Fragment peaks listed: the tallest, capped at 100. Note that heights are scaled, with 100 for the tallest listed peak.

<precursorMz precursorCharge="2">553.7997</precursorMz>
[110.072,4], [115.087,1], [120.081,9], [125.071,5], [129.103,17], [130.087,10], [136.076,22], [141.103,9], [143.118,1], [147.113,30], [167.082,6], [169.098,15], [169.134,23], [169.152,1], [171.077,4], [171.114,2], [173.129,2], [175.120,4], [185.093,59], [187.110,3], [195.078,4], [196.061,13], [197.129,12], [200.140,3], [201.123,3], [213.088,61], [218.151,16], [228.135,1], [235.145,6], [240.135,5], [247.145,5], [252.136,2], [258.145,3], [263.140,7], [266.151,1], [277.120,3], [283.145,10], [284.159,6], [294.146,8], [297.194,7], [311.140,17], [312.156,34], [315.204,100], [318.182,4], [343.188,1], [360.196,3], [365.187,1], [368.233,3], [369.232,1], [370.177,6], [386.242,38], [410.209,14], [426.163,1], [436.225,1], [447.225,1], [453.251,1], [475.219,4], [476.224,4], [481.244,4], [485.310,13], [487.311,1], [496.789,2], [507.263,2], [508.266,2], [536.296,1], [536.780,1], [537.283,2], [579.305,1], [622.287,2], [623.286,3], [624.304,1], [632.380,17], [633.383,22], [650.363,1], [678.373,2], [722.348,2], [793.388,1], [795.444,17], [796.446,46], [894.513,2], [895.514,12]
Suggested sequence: DPVYFVAPAK
Posterior probability: 99%
Elemental formula: C54H79N11O14
Calculated monoisotopic mass: 1105.5808 Da
Precursor error: +3.7 ppm
Backbone bonds with an ion: 8 of 9
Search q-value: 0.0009
Source protein: Laminin subunit gamma-2 (LAMC2, Q13753)
Position in protein: 247-256
Measured neutral mass: 1105.585 Da
Residues whose order the peaks leave open: D1-P2
Ion assignments: 120.081 [imm(F)]; 129.103 [y1-H2O]; 130.087 [y1-NH3]; 136.076 [imm(Y)]; 141.103 [internal-AP-CO]; 143.118 [internal-VA-CO]; 147.113 [y1]; 169.098 [internal-AP]; 169.134 [internal-PV-CO]; 171.114 [internal-VA]; 185.093 [a2]; 195.078 [b2-H2O]; 197.129 [internal-PV]; 200.140 [y2-H2O]; 201.123 [y2-NH3]; 213.088 [b2]; 218.151 [y2]; 235.145 [internal-VY-CO]; 240.135 [internal-APA]; 247.145 [internal-FV]; 263.140 [internal-VY]; 283.145 [internal-YF-CO]; 284.159 [a3]; 294.146 [b3-H2O]; 297.194 [y3-H2O]; 311.140 [internal-YF]; 312.156 [b3]; 315.204 [y3]; 318.182 [internal-FVA]; 360.196 [internal-PVY]; 368.233 [y4-H2O]; 386.242 [y4]; 410.209 [internal-VYF]; 447.225 [a4]; 475.219 [b4]; 481.244 [internal-YFVA]; 485.310 [y5]; 507.263 [internal-PVYF]; 622.287 [b5]; 632.380 [y6]; 795.444 [y7]; 894.513 [y8]

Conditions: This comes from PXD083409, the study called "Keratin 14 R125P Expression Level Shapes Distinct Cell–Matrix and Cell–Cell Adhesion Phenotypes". The sample was prepared from Homo sapiens. Sample details: material: integrin adhesion complexes from keratinocytes; time: 72 h culture; extract: DTBP-crosslinked integrin adhesion complex isolation, in-gel trypsin digestion. Digestion was done with trypsin. For these measurements the instrument was Q Exactive HF.